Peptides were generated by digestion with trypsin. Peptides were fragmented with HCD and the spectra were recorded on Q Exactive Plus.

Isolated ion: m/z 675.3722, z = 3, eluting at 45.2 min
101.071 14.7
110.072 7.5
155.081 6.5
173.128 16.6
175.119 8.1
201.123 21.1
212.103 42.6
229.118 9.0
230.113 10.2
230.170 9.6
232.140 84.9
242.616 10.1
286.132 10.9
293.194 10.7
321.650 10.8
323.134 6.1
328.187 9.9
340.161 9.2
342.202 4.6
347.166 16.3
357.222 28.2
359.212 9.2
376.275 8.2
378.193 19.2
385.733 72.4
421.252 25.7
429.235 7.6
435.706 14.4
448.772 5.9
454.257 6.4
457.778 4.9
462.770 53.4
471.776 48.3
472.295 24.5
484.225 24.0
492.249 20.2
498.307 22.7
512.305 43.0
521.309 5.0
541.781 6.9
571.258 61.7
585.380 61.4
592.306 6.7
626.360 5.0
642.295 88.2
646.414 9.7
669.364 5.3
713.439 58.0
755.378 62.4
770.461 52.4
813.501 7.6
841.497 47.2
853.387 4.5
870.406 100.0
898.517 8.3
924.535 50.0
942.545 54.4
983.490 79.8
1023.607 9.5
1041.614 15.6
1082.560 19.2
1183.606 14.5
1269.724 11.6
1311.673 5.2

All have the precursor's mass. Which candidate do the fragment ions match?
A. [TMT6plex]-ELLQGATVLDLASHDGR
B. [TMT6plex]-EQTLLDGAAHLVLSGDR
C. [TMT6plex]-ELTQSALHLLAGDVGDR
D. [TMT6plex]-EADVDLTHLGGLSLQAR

Answer A: [TMT6plex]-ELLQGATVLDLASHDGR.

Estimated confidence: secure
Fragment assignments:
- Q immonium, 101.07
- H immonium, 110.07
- TV-CO internal, 173.13
- y(1)+, 175.12
- TV internal, 201.12
- GAT-H2O internal, 212.10
- LD internal, 229.12
- GAT internal, 230.11
- intact tag, 230.17
- y(2)+, 232.14
- y(4)++, 242.62
- y(5)++, 286.13
- y(6)++, 321.65
- VLD internal, 328.19
- LDL internal, 342.20
- y(3)+, 347.17
- b(1)+, 359.21
- y(7)++, 378.19
- TVLD internal, 429.24
- y(8)++, 435.71
- b(2)+, 472.30
- y(4)+, 484.23
- y(9)++, 492.25
- y(10)++, 541.78
- y(5)+, 571.26
- b(3)+, 585.38
- y(11)++, 592.31
- y(6)+, 642.30
- precursor-H2O+++, 669.36
- b(4)+, 713.44
- y(7)+, 755.38
- b(5)+, 770.46
- a(6)+, 813.50
- b(6)+, 841.50
- y(8)-NH3+, 853.39
- y(8)+, 870.41
- b(7)-H2O+, 924.54
- b(7)+, 942.55
- y(9)+, 983.49
- b(8)-H2O+, 1023.61
- b(8)+, 1041.61
- y(10)+, 1082.56
- y(11)+, 1183.61
- b(10)+, 1269.72
- y(13)+, 1311.67